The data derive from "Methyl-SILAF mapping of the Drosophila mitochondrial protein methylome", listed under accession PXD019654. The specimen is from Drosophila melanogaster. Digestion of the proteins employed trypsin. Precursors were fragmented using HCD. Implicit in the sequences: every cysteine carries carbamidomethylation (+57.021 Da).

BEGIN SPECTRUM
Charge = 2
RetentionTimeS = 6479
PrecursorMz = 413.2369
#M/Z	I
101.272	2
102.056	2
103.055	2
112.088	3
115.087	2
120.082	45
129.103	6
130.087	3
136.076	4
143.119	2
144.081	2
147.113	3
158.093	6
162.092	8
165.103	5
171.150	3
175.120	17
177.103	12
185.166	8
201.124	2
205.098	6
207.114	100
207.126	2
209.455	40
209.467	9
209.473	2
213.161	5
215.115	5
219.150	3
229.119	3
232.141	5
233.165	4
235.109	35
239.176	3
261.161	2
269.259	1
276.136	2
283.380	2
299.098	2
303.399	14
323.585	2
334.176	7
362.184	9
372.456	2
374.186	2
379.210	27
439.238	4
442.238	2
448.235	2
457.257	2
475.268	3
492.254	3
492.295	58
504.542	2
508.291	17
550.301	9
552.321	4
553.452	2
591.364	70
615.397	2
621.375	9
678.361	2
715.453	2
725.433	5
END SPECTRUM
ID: SFVIFGR [0.98]
PTMs: none; Formula: C40H60N10O9; Precursor mass error: +5.8 ppm; Intensity explained: 68%; Backbone bonds with an ion: 5 of 6; Precursor neutral mass: 824.459 Da; Stretches of unproven order: S1-F2
Ions assigned: {"175.120": "y1", "232.141": "y2", "379.210": "y3", "492.295": "y4", "591.364": "y5", "235.109": "b2", "334.176": "b3", "158.093": "y1-17", "215.115": "y2-17", "362.184": "y3-17", "475.268": "y4-17", "207.114": "a2", "177.103": "internal FG-28", "185.166": "internal VI-28", "205.098": "internal FG", "213.161": "internal VI", "233.165": "internal IF-28", "261.161": "internal IF", "112.088": "immonium R-17", "120.082": "immonium F"}